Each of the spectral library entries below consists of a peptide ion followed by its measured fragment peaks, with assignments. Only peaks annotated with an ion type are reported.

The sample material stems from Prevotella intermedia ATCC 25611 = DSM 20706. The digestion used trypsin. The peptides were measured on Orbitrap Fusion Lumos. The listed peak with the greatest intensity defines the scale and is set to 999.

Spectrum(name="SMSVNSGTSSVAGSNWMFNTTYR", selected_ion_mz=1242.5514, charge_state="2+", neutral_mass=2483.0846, Mz=np.array([159.11,175.12,187.11,191.08,202.08,219.08,259.10,283.14,288.10,301.15,306.11,338.18,360.15,387.17,439.23,540.28,606.26,637.30,654.32,746.32,784.36,801.39,932.43,1118.51,1232.55,1319.58,1358.60,1359.58,1376.61,1429.63,1430.63,1447.64,1546.71,1633.74,1702.75,1720.78,1821.82,1878.84,1965.87]), int=np.array([55,143,62,94,95,175,32,37,352,100,184,93,40,151,108,139,40,42,259,41,41,402,287,220,186,203,40,93,727,48,101,999,273,264,34,284,96,212,121]), annotation=["int SV-CO","y1","int SV","a2","int NS","b2","int NSG","int SVN-H2O","b3-H2O","int SVN","b3","y2","int NSGT","b4-H2O","y3","y4","b6","y5-NH3","y5","b8-H2O","y6-NH3","y6","y7","y8","y9","y10","y11-H2O","y11-NH3","y11","y12-H2O","y12-NH3","y12","y13","y14","y15-H2O","y15","y16","y17","y18"])
Estimated confidence: secure, 99%

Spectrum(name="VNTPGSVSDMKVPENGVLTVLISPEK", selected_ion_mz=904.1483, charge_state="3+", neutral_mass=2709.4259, Mz=np.array([129.10,147.11,155.08,186.12,197.09,199.11,214.12,215.14,216.10,224.10,227.10,242.11,260.14,314.21,315.17,341.15,341.18,373.21,398.17,442.23,451.23,460.24,469.24,497.24,543.24,573.32,610.32,686.41,748.42,785.48,886.52,999.61,1155.70,1198.64,1269.74,1478.82,1495.83,1594.90]), int=np.array([334,98,75,72,146,116,849,103,133,63,185,120,92,78,293,95,99,579,74,89,61,577,102,175,167,180,100,305,113,201,349,460,129,223,187,65,999,121]), annotation=["y1-H2O","y1","int PG","a2","b2-NH3","int TP","b2","int LT","int NT","int PGS-H2O","int PE","int PGS","int MK","int VLT","b3","int PEN","int PGSV","y3","int PENG","y4-H2O","b5-H2O","y4","b5","int PENGV","int PGSVSD","y5","int PENGVL","y6","y14 2+","y7","y8","y9","y11","y23 2+","y12","y14-NH3","y14","y15"])
Estimated confidence: secure, 99%

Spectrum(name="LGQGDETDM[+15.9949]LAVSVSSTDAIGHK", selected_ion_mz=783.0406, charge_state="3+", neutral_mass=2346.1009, Mz=np.array([159.11,171.11,186.09,187.11,195.09,271.18,284.17,299.17,341.19,364.12,454.28,458.23,471.22,507.76,525.31,551.28,600.81,640.34,741.39,816.34,828.42,897.44,899.37,915.45,945.36,963.37,1014.52,1058.44,1076.45,1101.55,1129.49,1147.49,1182.60,1200.62,1246.56,1271.66,1315.58,1384.74]), int=np.array([150,101,35,79,63,43,65,60,247,41,73,116,47,66,127,62,56,95,132,141,335,90,38,999,86,598,289,42,266,837,81,226,43,347,58,150,96,40]), annotation=["int VS-CO","b2","int GQ","int VS","int GH","a3","y2","b3","y3","int TDM[+15.9949]","y4","y9 2+","b5","y10 2+","y5","y11 2+","y12 2+","y6","y7","b8","y8","y9-H2O","b9-CH4SO","y9","b9-H2O","b9","y10","b10-H2O","b10","y11","b11-H2O","b11","y12-H2O","y12","b12","y13","b13-H2O","y14"])
Estimated confidence: secure, 99%

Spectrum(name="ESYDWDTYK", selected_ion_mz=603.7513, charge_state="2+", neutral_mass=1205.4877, Mz=np.array([102.05,129.10,130.09,136.08,147.11,159.09,189.09,199.07,217.08,223.11,251.10,279.10,302.11,310.18,362.14,403.16,411.22,417.14,477.16,508.24,518.19,526.25,663.24,712.33,809.34,827.36,990.42,1077.45]), int=np.array([66,97,92,999,208,209,129,117,109,68,71,133,61,192,74,36,205,33,72,57,32,388,56,494,55,562,227,83]), annotation=["a1","y1-H2O","y1-NH3","immonium Y","y1","immonium W","a2","b2-H2O","b2","int SY-CO","int SY","int YD","int DW","y2","b3-H2O","int WDT","y3","int DWD","b4-H2O","y4-H2O","int DWDT","y4","b5-H2O","y5","y6-H2O","y6","y7","y8"])
Estimated confidence: secure, 99%

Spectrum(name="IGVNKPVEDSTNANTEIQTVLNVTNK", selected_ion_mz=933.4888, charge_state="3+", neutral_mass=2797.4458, Mz=np.array([129.10,147.11,171.11,186.09,197.13,214.12,216.10,228.13,231.10,242.15,243.15,261.16,270.18,326.17,327.20,345.14,362.20,384.22,441.20,461.27,495.29,499.79,512.32,558.29,575.32,627.82,654.34,663.34,671.37,688.40,708.44,761.88,762.38,770.88,787.47,826.90,837.48,888.52,952.51,998.56,999.55,1016.57,1039.54,1122.58,1129.66,1140.59,1254.63,1258.70,1325.67,1359.75,1439.72,1473.79]), int=np.array([544,133,111,102,97,111,304,135,110,102,375,410,142,109,131,110,861,286,166,348,129,98,267,95,827,98,97,261,119,999,239,186,218,125,480,217,193,990,266,176,440,944,138,108,598,160,268,300,239,220,166,178]), annotation=["y1-H2O","y1","b2","int NA","int PV","int VN","int TN","int LN","int TE","int IQ","y2-H2O","y2","b3","int PVE","int VLN","int NTE","y3","b4","int PVED","y4","b5-NH3","y9-H2O 2+","b5","y5-NH3","y5","b12 2+","b13-H2O 2+","b13 2+","y6-NH3","y6","b7","b15-H2O 2+","b15-NH3 2+","b15 2+","y7","b16-NH3 2+","b8","y8","b9","y9-H2O","y9-NH3","y9","b10","b11-H2O","y10","b11","b12","y11","b13","y12","b14","y13"])
Estimated confidence: secure, 99%

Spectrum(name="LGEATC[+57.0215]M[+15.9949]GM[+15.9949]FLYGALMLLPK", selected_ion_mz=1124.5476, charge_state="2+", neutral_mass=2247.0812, Mz=np.array([129.10,130.09,136.08,147.11,226.15,244.17,300.16,357.25,470.33,601.38,842.52,1005.58,1118.66,1243.51,1265.73,1399.60,1405.79,1469.80]), int=np.array([97,60,51,133,163,999,69,189,96,138,161,164,109,109,156,87,117,80]), annotation=["y1-H2O","y1-NH3","immonium Y","y1","y2-H2O","y2","b3","y3","y4","y5","y8","y9","y10","b11","y11","b13-CH4SO","y13-CH4SO","y13"])
Estimated confidence: secure, 99%